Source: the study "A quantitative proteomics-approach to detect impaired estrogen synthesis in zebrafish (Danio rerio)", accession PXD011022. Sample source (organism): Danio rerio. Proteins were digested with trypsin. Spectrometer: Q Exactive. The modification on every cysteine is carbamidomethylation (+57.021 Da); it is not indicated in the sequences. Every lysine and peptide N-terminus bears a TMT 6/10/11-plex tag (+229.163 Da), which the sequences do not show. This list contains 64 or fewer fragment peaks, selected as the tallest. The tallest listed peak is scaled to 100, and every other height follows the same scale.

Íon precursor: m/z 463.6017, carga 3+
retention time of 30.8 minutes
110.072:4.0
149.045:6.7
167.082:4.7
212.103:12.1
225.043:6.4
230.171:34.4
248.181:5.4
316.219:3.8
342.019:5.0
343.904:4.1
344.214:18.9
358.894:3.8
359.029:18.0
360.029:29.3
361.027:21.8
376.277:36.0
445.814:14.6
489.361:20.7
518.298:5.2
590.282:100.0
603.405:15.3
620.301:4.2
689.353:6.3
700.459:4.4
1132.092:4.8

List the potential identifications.
1. NMDVPNIK - 0.99

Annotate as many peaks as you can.
212.103 (int PN) | 230.171 (tag ion) | 316.219 (a1) | 344.214 (b1) | 376.277 (y1) | 489.361 (y2) | 590.282 (b3) | 603.405 (y3) | 689.353 (b4) | 700.459 (y4)

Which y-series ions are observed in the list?
y1, y2, y3 and y4.